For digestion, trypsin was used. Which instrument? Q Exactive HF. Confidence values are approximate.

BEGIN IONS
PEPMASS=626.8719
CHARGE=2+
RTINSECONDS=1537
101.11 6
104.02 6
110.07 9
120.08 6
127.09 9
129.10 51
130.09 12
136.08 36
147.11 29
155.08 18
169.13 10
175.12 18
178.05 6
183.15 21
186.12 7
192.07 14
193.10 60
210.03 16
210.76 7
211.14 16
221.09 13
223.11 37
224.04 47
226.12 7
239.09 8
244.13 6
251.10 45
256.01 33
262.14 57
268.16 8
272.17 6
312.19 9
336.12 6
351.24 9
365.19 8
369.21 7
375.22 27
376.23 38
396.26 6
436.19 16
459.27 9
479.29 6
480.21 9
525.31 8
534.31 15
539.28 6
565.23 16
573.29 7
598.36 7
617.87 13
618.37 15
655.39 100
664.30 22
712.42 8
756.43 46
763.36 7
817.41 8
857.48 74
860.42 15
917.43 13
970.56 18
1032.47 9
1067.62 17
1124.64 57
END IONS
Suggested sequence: KGPLTTPVGGGIR (secure, 99%)
Mods: none | Formula: C55H97N17O16 | Monoisotopic mass: 1251.7299 Da | Explained intensity: 36% | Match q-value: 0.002 | Neutral mass: 1251.729 Da
Assigned peaks:
655.39 → y7
857.48 → y9
1124.64 → y12
756.43 → y8
970.56 → y10
175.12 → y1
1067.62 → y11
534.31 → y11++
618.37 → prec-NH3++
617.87 → prec-H2O++
312.19 → PLT internal
459.27 → y5
268.16 → GPL internal
525.31 → y11-H2O++
598.36 → b6
369.21 → GPLT internal
186.12 → b2
479.29 → b5-H2O
396.26 → b4
101.11 → a1